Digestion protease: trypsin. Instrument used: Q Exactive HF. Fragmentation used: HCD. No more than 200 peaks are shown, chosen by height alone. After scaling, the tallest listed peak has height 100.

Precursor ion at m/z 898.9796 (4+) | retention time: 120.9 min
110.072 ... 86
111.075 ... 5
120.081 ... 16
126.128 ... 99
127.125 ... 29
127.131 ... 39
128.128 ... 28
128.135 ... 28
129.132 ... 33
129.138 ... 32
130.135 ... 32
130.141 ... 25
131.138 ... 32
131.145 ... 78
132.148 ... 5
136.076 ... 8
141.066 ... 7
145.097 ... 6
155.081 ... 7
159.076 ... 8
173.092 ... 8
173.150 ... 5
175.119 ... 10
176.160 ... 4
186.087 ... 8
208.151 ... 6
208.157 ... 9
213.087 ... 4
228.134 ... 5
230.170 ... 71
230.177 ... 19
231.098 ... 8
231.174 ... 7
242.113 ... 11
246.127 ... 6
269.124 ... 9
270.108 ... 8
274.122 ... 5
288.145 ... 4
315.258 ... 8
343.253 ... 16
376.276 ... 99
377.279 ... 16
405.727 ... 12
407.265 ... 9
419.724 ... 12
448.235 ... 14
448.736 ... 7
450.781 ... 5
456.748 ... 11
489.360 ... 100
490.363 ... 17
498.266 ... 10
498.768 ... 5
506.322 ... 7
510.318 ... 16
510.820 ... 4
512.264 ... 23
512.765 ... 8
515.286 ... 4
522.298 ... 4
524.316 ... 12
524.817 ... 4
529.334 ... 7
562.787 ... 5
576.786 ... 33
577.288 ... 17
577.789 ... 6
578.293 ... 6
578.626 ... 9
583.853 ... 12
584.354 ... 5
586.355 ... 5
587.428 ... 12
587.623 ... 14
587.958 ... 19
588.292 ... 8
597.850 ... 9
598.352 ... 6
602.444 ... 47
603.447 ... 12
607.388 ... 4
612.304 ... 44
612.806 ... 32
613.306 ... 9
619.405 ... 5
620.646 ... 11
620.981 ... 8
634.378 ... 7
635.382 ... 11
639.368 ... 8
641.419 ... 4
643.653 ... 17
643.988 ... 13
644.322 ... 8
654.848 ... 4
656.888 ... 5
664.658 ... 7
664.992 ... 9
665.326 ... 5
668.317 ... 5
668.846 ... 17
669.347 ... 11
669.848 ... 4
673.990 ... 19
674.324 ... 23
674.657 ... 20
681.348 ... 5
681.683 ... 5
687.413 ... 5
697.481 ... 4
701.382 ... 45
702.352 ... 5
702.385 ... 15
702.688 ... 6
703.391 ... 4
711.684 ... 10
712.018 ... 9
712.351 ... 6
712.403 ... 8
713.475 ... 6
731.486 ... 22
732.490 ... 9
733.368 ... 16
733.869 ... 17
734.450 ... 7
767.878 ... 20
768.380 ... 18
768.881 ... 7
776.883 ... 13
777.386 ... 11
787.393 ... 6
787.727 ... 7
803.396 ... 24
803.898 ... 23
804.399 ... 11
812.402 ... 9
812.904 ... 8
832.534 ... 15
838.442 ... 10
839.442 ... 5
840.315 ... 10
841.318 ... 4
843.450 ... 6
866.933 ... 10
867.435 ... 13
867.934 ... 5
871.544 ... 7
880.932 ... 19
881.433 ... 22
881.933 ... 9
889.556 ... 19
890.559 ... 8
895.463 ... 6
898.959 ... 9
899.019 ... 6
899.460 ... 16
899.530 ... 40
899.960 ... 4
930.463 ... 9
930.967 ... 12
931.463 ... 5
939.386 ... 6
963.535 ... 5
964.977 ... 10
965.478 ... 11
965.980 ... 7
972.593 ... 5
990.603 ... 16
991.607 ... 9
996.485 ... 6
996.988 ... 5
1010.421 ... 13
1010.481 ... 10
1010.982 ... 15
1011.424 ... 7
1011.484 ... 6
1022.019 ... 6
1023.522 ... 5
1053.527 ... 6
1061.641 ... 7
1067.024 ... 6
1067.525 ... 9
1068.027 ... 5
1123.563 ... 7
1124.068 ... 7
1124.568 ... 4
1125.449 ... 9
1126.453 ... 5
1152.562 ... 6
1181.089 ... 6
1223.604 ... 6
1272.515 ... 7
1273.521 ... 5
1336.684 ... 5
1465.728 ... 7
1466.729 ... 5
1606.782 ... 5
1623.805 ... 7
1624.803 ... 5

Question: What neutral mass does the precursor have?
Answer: Subtract 1.00728 from the m/z and multiply the result by 4: 3591.889 Da.

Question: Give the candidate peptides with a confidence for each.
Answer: {"(tmt)-LWGDHGQEALESAHVC(cam)LINATATGTEILK(tmt)": "99%"}

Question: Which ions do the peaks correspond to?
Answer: 110.072 is immonium H | 111.075 is immonium H M+1 | 126.128 is reporter ion | 127.125 is reporter ion | 127.131 is reporter ion | 128.128 is reporter ion | 128.135 is reporter ion | 129.132 is reporter ion | 129.138 is reporter ion | 130.135 is reporter ion | 130.141 is reporter ion | 131.138 is reporter ion | 131.145 is reporter ion | 132.148 is reporter ion M+1 | 141.066 is SA-H2O internal | 145.097 is AT-CO internal | 155.081 is AT-H2O internal | 159.076 is SA internal | 173.092 is AT internal | 186.087 is GQ internal | 213.087 is TE-H2O internal | 228.134 is IN internal | 230.170 is intact tag | 231.098 is TE internal | 231.174 is intact tag M+1 | 246.127 is C(cam)L-CO internal | 274.122 is C(cam)L internal | 315.258 is a1 | 343.253 is b1 | 376.276 is y1 | 377.279 is y1 M+1 | 419.724 is b5(2+) | 448.235 is b6(2+) | 448.736 is b6(2+) M+1 | 489.360 is y2 | 490.363 is y2 M+1 | 512.264 is b7(2+) | 512.765 is b7(2+) M+1 | 529.334 is b2 | 576.786 is b8(2+) | 577.288 is b8(2+) M+1 | 577.789 is b8(2+) M+2 | 578.293 is b8(2+) M+3 | 586.355 is b3 | 587.623 is b14(3+) | 587.958 is b14(3+) M+1 | 588.292 is b14(3+) M+2 | 602.444 is y3 | 603.447 is y3 M+1 | 612.304 is b9(2+) | 612.806 is b9(2+) M+1 | 613.306 is b9(2+) M+2 | 620.646 is b15(3+) | 620.981 is b15(3+) M+1 | 668.846 is b10(2+) | 669.347 is b10(2+) M+1 | 669.848 is b10(2+) M+2 | 673.990 is b16(3+) | 674.324 is b16(3+) M+1 | 674.657 is b16(3+) M+2 | 701.382 is b4 | 702.385 is b4 M+1 | 703.391 is b4 M+2 | 711.684 is b17(3+) | 712.018 is b17(3+) M+1 | 712.351 is b17(3+) M+2 | 713.475 is y4-H2O | 731.486 is y4 | 732.490 is y4 M+1 | 733.368 is b11(2+) | 733.869 is b11(2+) M+1 | 767.878 is b12-H2O(2+) | 768.380 is b12-H2O(2+) M+1 | 768.881 is b12-H2O(2+) M+2 | 776.883 is b12(2+) | 777.386 is b12(2+) M+1 | 787.393 is b19(3+) | 787.727 is b19(3+) M+1 | 803.396 is b13-H2O(2+) | 803.898 is b13-H2O(2+) M+1 | 804.399 is b13-H2O(2+) M+2 | 812.402 is b13(2+) | 812.904 is b13(2+) M+1 | 832.534 is y5 | 838.442 is b5 | 839.442 is b5 M+1 | 871.544 is y6-H2O | 880.932 is b14(2+) | 881.433 is b14(2+) M+1 | 881.933 is b14(2+) M+2 | 889.556 is y6 | 890.559 is y6 M+1 | 895.463 is b6 | 930.463 is b15(2+) | 930.967 is b15(2+) M+1 | 931.463 is b15(2+) M+2 | 972.593 is y7-H2O | 990.603 is y7 | 991.607 is y7 M+1 | 1010.481 is b16(2+) | 1010.982 is b16(2+) M+1 | 1011.484 is b16(2+) M+2 | 1023.522 is b7 | 1061.641 is y8 | 1067.024 is b17(2+) | 1067.525 is b17(2+) M+1 | 1068.027 is b17(2+) M+2 | 1123.563 is b18(2+) | 1124.068 is b18(2+) M+1 | 1124.568 is a8 | 1152.562 is b8 | 1223.604 is b9 | 1336.684 is b10 | 1465.728 is b11 | 1466.729 is b11 M+1 | 1606.782 is b13-NH3 | 1623.805 is b13 | 1624.803 is b13 M+1

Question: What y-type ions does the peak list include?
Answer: y1, y2, y3, y4, y5, y6, y7 and y8.

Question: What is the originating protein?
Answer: NEDD8-activating enzyme E1 regulatory subunit (NAE1, Q13564), residues 19 to 47.

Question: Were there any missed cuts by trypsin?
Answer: Zero missed sites.

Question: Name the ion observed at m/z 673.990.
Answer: What appears at m/z 673.990 is b16(3+), namely the first 16 residues (LWGDHGQEALESAHVC), charge 3+.